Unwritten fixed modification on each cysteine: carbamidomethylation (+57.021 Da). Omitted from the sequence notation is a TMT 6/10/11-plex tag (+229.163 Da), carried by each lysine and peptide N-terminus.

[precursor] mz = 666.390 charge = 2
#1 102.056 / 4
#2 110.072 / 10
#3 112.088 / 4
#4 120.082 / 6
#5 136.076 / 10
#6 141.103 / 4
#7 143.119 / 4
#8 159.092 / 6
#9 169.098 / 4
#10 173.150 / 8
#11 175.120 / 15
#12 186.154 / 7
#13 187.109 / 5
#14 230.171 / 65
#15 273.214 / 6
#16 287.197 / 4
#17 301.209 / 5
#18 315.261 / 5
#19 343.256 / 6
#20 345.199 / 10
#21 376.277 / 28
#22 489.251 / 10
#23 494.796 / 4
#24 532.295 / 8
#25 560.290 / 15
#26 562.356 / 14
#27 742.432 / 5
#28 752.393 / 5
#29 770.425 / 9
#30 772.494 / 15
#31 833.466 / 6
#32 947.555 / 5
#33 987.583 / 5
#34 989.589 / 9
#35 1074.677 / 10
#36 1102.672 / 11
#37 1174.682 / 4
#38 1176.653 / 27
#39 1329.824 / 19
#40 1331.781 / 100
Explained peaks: 376.277 = y1 +K, 562.356 = y2 +W, 772.494 = y4 +PI, 987.583 = y7 +GSA, 345.199 = b1 +D, 489.251 = b3 +GS, 560.290 = b4 +A, 770.425 = b6 +PI, 532.295 = a4, 742.432 = a6, 1331.781 = parent, 159.092 = immonium W, 230.171 = whole tag
Best hit: DGSAPIWK, probability 0.98
Elemental formula: C56[13C]8H100N12[15N]2O16; Theoretical neutral mass: 1330.7651 Da; Bonds covered: 5 of 7; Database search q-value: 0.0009; Protein match: ABC-type transporter, periplasmic component (H16_A0935, Q0KD40); Protein's organism: Cupriavidus necator; Observed mass: 1330.765 Da

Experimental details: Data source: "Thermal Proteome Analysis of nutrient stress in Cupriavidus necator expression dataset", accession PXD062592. The material is from Cupriavidus necator H16. Sample conditions: strain: H16; material: cells. The proteins were cleaved with trypsin. The spectra were recorded on Q Exactive. Processing: isotope clusters collapsed and converted to charge 1; other peaks left as measured.